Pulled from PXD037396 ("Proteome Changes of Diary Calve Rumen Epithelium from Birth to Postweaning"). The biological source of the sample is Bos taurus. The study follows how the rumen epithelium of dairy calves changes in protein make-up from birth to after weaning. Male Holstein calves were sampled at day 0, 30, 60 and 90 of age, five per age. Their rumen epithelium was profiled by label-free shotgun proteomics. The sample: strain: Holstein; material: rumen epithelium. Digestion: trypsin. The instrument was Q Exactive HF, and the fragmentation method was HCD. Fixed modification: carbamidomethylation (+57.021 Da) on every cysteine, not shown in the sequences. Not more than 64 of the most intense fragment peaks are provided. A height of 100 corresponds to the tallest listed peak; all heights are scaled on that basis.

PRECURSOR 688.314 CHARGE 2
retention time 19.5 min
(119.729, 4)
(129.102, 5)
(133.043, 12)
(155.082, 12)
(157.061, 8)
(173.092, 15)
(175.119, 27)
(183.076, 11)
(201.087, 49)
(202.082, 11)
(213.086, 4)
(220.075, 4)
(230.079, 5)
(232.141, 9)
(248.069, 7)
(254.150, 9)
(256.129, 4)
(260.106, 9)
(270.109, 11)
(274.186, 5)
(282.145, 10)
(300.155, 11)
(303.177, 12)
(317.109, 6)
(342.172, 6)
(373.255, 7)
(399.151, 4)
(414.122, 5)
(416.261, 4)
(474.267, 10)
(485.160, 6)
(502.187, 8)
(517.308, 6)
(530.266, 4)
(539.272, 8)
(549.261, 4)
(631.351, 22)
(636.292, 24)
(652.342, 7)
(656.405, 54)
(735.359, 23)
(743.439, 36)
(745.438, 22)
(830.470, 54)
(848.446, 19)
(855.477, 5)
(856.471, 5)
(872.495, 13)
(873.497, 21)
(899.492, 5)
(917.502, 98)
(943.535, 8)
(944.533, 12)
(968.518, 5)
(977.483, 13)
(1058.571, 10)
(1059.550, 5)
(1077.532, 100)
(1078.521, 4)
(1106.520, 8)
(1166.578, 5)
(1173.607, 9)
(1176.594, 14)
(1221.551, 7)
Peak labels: 175.119: y1; 636.292: y6; 735.359: y7; 848.446: y8; 977.483: y9; 155.082: b2; 270.109: b3; 1106.520: y10; 1221.551: y11; 399.151: b4; 549.261: y5
Candidate peptides: {"GPDEELVSTGSER": "90%"}
Calculated mass: 1374.6263 Da; Explained intensity: 16%; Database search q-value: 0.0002; Protein match: Tankyrase 1 binding protein 1 (TNKS1BP1, A0A3Q1N4H7); Protein's organism: Bos taurus
Further peaks fit a co-eluting peptide: EAVCSSSPSVVVR, 2+, precursor 688.84. Ions: 201.087: b2; 274.186: y2; 300.155: b3; 373.255: y3; 656.405: y6; 743.439: y7; 830.470: y8; 917.502: y9; 1077.532: y10; 1176.594: y11